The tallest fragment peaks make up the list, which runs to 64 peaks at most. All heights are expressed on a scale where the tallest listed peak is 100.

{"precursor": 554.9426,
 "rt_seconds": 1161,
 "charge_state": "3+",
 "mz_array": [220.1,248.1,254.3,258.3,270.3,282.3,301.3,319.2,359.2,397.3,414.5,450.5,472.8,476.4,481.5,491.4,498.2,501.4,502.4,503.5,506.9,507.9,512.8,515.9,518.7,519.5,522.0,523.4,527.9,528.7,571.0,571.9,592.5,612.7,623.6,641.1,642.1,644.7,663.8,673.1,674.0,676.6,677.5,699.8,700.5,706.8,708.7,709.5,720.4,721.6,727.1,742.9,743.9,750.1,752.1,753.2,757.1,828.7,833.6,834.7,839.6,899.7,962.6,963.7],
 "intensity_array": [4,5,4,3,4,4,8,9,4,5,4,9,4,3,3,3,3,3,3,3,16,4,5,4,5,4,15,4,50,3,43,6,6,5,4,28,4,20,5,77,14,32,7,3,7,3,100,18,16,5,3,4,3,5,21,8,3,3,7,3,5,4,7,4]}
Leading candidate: C[+57.0215]SAGM[+15.9949]GALAQRPGGVSK - confident, 99%
Chemical formula: C66H115N23O23S2
Share of listed intensity explained: 46%
Cleavages seen: 8 of 16
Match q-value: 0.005
Observed mass: 1661.806 Da
Residues the ladder does not order: G6-A7, A9-Q10, R11-K17
Fragment ions:
708.7	y15++
673.1	y14++
571.0	y12++
752.1	y16++
644.7	y13++
506.9	y10++
319.2	b3
450.5	y9++
700.5	y7
248.1	b2
899.7	y9
220.1	a2

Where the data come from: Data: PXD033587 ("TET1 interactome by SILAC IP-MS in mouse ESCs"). Material from Mus musculus was analysed. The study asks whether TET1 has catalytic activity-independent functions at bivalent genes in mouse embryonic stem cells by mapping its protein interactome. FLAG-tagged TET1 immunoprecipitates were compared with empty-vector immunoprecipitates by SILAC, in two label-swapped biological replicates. Recorded for this sample: material: embryonic stem cells; silac mix: empty vector IP (light) vs Tet1 FLAG IP (heavy). Proteins were subjected to digestion with trypsin. Fragmentation by CID; spectra measured on LTQ Orbitrap Velos. Fragment m/z values are accurate only to about 0.5.